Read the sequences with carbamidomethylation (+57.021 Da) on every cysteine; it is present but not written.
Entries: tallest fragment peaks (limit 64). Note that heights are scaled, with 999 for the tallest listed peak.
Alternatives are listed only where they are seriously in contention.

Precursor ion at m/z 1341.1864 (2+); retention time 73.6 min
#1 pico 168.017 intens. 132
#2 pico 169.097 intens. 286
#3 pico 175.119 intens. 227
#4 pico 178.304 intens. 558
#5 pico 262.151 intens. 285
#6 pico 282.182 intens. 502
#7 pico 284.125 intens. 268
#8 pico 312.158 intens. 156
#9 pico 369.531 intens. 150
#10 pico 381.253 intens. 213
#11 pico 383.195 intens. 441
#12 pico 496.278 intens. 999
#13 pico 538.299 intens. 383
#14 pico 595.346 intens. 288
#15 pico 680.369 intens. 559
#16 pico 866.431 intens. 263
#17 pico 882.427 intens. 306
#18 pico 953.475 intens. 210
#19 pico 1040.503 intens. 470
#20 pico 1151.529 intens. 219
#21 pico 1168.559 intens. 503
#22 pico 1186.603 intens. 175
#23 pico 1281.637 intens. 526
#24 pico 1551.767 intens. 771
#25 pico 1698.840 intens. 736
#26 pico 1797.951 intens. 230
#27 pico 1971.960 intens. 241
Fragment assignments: 175.119 [y1], 262.151 [y2], 538.299 [y4], 680.369 [y6], 882.427 [y8], 953.475 [y9], 1040.503 [y10], 1168.559 [y11], 1281.637 [y12], 1551.767 [y15], 1698.840 [y16], 1971.960 [y19], 312.158 [b3], 383.195 [b4], 496.278 [b5], 595.346 [b6], 1151.529 [y11-NH3], 866.431 [b9-H2O], 169.097 [internal-PA], 282.182 [internal-PAI], 284.125 [internal-DPA]
Likeliest peptide: VDPAIVDSSVFGNVIQSASDAAYISR (prob. 0.99)
Precursor error: +8.9 ppm
Share of listed intensity explained: 86%
Bond coverage: 16 of 25

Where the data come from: Conditions of this sample: organism: Diploria labyrinthiformis; material: coral nubbin (tissue with skeleton). The peptides result from digestion with trypsin. The data come from Orbitrap Fusion Lumos.